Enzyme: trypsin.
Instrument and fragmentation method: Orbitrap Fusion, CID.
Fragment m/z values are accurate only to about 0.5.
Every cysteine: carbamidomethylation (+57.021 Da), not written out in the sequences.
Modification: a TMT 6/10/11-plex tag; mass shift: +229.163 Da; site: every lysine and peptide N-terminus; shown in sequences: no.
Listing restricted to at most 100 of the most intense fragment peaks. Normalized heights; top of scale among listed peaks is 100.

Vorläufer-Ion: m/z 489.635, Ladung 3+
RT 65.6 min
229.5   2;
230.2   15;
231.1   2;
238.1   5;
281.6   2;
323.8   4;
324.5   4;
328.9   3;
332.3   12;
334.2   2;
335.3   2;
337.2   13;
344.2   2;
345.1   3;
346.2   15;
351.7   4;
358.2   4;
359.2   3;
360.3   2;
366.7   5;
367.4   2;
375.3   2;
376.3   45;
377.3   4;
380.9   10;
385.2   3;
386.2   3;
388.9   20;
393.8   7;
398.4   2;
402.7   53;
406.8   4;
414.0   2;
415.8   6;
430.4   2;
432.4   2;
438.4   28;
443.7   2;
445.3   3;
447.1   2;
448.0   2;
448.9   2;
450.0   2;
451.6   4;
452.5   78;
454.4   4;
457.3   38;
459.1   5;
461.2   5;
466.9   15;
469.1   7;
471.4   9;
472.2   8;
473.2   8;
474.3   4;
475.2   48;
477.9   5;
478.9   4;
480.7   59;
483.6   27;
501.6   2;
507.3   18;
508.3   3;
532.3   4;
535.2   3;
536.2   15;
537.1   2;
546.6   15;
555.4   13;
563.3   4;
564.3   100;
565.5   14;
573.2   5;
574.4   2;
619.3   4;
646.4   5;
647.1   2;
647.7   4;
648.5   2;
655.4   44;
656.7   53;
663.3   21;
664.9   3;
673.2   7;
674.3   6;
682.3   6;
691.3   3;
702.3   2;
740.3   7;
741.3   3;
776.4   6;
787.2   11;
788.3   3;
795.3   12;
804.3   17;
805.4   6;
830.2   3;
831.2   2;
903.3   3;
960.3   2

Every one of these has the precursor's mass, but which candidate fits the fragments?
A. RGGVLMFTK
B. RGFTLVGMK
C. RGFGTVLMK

B, sequence RGFTLVGMK. Match counts for b and y ions: 4 for A, 18 for B and 10 for C.

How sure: near certain, 99%
Assigned peaks: 332.3 y_4^2+ | 337.2 b_4-18^2+ | 346.2 b_4^2+ | 376.3 y_1 | 377.3 y_1 13C | 386.2 b_1 | 388.9 y_5^2+ | 402.7 b_5^2+ | 452.5 b_6^2+ | 480.7 b_7^2+ | 483.6 precursor-18^3+ | 507.3 y_2 | 508.3 y_2 13C | 546.6 b_8^2+ | 564.3 y_3 | 565.5 y_3 13C | 663.3 y_4 | 776.4 y_5